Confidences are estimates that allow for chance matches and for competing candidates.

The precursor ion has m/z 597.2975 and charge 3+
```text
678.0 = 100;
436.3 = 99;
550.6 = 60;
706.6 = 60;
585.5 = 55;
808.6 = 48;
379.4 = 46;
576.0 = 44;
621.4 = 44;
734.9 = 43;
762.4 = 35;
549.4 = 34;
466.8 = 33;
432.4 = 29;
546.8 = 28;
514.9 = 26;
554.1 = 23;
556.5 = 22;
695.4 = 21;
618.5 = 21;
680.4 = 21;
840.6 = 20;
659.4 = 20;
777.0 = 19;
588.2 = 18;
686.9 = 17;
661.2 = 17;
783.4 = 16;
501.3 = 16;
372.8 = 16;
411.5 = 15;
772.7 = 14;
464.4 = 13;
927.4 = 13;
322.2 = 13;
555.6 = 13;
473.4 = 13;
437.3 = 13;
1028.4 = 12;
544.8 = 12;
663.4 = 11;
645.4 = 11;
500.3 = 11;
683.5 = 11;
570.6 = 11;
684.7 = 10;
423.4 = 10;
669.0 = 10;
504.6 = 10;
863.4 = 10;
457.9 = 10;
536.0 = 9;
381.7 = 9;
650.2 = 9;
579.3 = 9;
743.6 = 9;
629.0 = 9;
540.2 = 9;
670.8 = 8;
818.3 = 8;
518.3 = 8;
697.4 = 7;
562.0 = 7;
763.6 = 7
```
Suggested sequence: (tmt)-TGSSTVTSC(cam)MLGGFR
Confidence in the match: 0.99
PTMs: a TMT 6/10/11-plex tag on the N-terminus and carbamidomethylation on C9 | Formula: C71[13C]4H125N20[15N]O25S2 | Calculated monoisotopic mass: 1788.8701 Da | Protein match: GTP cyclohydrolase 1 (FOL2, P51601) | Location: 212-226 | Measured neutral mass: 1788.871 Da | Stretches of unproven order: T1-T5
Peak identities:
678.0 b(11) 2+
436.3 y(4)
706.6 b(12) 2+
808.6 b(14) 2+
379.4 y(3)
621.4 b(10) 2+
734.9 b(13) 2+
762.4 b(6)
549.4 y(5)
466.8 b(8)-H2O 2+
432.4 b(7) 2+
514.9 y(9) 2+
680.4 y(6)
840.6 y(7)
464.4 y(8) 2+
927.4 y(8)
322.2 y(2)
437.3 y(4) M+1
1028.4 y(9)
663.4 b(5)
645.4 b(5)-H2O
423.4 b(7)-H2O 2+
669.0 b(11)-H2O 2+
697.4 b(12)-H2O 2+
763.6 b(6) M+1

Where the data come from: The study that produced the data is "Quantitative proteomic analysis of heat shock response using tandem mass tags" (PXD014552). The sample derives from Saccharomyces cerevisiae. Conditions of this sample: run type: fraction series; method: TMT 2-plex, multinotch SPS-MS3, Orbitrap Fusion; fraction: super-fraction 6. Low-resolution MS/MS; allow 0.5 m/z on fragment masses.